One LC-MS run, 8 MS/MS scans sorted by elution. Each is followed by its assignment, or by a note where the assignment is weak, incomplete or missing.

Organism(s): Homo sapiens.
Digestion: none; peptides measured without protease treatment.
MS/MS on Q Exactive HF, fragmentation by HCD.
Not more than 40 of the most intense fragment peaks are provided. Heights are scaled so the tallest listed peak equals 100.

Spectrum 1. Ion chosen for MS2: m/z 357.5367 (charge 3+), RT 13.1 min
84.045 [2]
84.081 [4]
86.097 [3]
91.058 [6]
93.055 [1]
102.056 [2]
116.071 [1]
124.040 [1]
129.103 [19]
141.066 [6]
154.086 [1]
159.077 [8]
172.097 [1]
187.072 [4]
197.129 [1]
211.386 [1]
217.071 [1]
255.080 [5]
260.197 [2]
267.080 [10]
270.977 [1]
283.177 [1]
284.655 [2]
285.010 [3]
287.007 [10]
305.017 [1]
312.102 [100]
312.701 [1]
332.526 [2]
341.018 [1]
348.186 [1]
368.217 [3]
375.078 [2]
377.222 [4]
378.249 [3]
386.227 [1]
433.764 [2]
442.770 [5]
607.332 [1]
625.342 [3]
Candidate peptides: no confident match

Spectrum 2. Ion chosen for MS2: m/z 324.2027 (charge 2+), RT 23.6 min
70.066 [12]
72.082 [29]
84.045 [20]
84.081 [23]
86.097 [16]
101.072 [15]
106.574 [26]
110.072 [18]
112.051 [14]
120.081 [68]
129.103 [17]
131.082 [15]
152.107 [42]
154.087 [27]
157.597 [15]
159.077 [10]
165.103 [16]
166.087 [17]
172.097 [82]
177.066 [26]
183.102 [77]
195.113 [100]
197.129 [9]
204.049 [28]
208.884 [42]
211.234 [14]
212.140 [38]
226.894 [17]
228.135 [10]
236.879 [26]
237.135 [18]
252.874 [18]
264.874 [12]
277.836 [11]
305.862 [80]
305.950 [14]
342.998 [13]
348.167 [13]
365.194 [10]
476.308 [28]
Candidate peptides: unidentified

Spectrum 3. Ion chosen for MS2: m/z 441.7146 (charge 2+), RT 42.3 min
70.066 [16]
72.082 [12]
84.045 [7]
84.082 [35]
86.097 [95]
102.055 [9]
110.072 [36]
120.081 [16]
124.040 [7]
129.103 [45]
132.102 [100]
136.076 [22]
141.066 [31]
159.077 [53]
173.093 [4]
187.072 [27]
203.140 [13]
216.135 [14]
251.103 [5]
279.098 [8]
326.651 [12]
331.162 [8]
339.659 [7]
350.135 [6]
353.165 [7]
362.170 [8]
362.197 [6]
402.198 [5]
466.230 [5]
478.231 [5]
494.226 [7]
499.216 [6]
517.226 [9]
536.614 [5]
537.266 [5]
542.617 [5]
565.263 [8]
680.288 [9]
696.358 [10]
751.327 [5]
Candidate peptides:
1. GESKDYAL (confidence 85%)
Molecular formula: C38H59N9O15
Theoretical neutral mass: 881.4131 Da
Mass error: +1.8 ppm
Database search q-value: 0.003
Protein match: Supervillin (SVIL, O95425)
Annotation: 84.05 = imm E-18 | 84.08 = imm K-17 | 86.10 = imm L/I | 102.06 = imm E | 132.10 = y(1) | 136.08 = imm Y | 159.08 = a(2) | 187.07 = b(2) | 203.14 = y(2) | 216.14 = internal SK | 251.10 = internal DY-28 | 279.10 = internal DY | 331.16 = internal SKD | 350.14 = internal DYA | 402.20 = b(4) | 478.23 = internal KDYA | 494.23 = internal SKDY | 499.22 = b(5)-18 | 517.23 = b(5) | 680.29 = b(6) | 696.36 = y(6) | 751.33 = b(7)

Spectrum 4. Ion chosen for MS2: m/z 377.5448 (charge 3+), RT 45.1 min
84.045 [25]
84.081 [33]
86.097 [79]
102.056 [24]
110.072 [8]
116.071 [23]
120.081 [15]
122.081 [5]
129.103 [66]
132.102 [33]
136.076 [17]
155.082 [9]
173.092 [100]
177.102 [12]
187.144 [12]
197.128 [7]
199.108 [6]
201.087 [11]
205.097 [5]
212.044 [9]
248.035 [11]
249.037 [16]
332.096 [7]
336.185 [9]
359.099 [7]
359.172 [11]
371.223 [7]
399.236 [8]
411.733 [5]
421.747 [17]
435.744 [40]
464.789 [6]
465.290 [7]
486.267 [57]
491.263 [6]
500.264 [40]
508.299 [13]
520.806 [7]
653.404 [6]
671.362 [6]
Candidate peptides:
1. RELVRSEEL (confidence 80%)
Annotation: 84.05 = imm E-18 | 86.10 = imm L/I | 102.06 = imm E | 132.10 = y(1) | 371.22 = b(6)(2+) | 399.24 = b(3) | 435.74 = b(7)(2+) | 491.26 = b(8)-18(2+) | 500.26 = b(8)(2+)

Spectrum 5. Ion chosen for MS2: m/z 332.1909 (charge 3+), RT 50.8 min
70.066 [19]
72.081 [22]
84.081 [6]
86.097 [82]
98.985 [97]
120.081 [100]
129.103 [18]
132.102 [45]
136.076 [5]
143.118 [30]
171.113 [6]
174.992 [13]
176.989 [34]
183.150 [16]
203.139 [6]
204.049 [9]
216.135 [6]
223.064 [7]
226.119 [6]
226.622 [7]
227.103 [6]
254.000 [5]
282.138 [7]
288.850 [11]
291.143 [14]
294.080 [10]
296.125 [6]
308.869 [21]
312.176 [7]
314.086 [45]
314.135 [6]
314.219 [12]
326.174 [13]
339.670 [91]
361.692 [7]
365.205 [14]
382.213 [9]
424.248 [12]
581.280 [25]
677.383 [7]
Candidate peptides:
1. FGIDKSKSI (confidence 60%)
Annotation: 84.08 = imm K-17 | 86.10 = imm L/I | 120.08 = imm F | 132.10 = y(1) | 424.25 = y(8)(2+) | 677.38 = y(6)

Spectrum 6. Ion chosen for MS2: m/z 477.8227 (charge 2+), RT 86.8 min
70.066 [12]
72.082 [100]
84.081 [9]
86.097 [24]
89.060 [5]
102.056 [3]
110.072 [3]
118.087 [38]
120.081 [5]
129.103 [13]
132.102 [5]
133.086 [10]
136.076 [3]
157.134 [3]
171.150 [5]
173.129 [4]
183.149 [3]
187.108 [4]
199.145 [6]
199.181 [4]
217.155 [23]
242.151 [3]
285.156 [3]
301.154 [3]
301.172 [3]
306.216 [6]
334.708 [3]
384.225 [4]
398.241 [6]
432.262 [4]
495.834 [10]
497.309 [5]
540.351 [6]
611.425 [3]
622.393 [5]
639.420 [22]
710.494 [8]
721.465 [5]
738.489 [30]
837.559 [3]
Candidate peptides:
1. KILQGVVVV (confidence 85%)
Molecular formula: C45H83N11O11
Theoretical neutral mass: 953.6274 Da
Mass error: +3.7 ppm
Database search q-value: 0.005
Protein match: DNA repair protein XRCC1 (XRCC1, P18887)
Annotation: 72.08 = imm V | 84.08 = imm K-17 | 86.10 = imm L/I | 118.09 = y(1) | 199.15 = y(2)-18 | 217.16 = y(2) | 242.15 = internal LQ | 285.16 = internal QGV | 384.23 = internal QGVV | 398.24 = internal LQGV | 540.35 = b(5) | 611.43 = a(6) | 622.39 = b(6)-17 | 639.42 = b(6) | 710.49 = a(7) | 721.47 = b(7)-17 | 738.49 = b(7) | 837.56 = b(8)

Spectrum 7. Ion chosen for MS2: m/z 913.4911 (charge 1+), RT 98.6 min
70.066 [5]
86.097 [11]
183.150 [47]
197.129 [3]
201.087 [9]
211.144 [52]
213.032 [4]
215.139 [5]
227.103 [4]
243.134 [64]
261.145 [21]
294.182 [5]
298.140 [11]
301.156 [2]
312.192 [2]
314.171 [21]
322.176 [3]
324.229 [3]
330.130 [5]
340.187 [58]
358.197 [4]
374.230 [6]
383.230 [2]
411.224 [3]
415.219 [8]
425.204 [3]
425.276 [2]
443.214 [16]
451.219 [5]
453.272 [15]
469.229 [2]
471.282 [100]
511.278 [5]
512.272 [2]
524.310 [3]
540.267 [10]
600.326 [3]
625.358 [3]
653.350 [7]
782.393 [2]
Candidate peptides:
1. IEAEPLEI (confidence 55%)
2. LEAEPIEL (confidence 40%)
Annotation (best match): 70.07 = imm P | 86.10 = imm L/I | 183.15 = internal PL-28 | 201.09 = internal EA | 211.14 = internal PL | 215.14 = a(2) | 227.10 = internal EP | 243.13 = b(2) | 261.15 = y(2) | 298.14 = internal AEP | 314.17 = b(3) | 322.18 = internal EPL-18 | 330.13 = internal EAE | 340.19 = internal EPL | 374.23 = y(3) | 411.22 = internal AEPL | 415.22 = a(4) | 425.20 = b(4)-18 | 443.21 = b(4) | 453.27 = y(4)-18 | 469.23 = internal EPLE | 471.28 = y(4) | 512.27 = a(5) | 540.27 = b(5) | 600.33 = y(5) | 625.36 = a(6) | 653.35 = b(6) | 782.39 = b(7)

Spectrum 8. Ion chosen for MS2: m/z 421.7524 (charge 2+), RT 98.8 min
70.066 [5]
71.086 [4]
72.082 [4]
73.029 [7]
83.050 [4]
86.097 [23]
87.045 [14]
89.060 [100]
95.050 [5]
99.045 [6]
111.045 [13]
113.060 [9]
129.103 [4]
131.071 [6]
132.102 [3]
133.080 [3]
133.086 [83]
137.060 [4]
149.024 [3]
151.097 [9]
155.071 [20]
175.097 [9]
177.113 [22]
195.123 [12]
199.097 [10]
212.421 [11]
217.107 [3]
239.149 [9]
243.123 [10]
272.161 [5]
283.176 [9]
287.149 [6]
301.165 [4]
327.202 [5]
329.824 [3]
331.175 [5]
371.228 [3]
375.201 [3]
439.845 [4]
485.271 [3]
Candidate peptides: unidentified